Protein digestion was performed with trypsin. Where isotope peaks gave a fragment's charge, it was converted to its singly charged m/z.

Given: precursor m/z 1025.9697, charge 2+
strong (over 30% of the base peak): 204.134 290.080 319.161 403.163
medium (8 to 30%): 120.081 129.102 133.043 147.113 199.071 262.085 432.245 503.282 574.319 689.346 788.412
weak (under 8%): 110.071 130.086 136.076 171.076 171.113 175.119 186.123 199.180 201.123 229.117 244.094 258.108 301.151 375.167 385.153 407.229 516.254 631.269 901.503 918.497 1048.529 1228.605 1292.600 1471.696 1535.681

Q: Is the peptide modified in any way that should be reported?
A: Yes. Reportable: carbamidomethylation on C1 and oxidation on M9.

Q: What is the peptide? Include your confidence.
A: C(cam)ELLDQDEM(ox)LVDAAIDGK (prob. 0.99)

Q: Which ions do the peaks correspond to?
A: 129.102 [y1-H2O]; 130.086 [y1-NH3]; 133.043 [a1]; 147.113 [y1]; 186.123 [y2-H2O]; 201.123 [internal LD-CO]; 204.134 [y2]; 229.117 [internal LD]; 244.094 [internal DQ]; 258.108 [internal DAA]; 262.085 [a2]; 290.080 [b2]; 301.151 [y3-H2O]; 319.161 [y3]; 375.167 [a3]; 385.153 [b3-H2O]; 403.163 [b3]; 432.245 [y4]; 503.282 [y5]; 516.254 [b4]; 574.319 [y6]; 631.269 [b5]; 689.346 [y7]; 788.412 [y8]; 901.503 [y9]; 1048.529 [y10]; 1228.605 [y12-CH4SO]; 1292.600 [y12]; 1471.696 [y14-CH4SO]; 1535.681 [y14]

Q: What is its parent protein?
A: Nuclear pore complex protein Nup205 (LOC118262744, A0A9R0CV45, Spodoptera frugiperda), residues 361 to 378.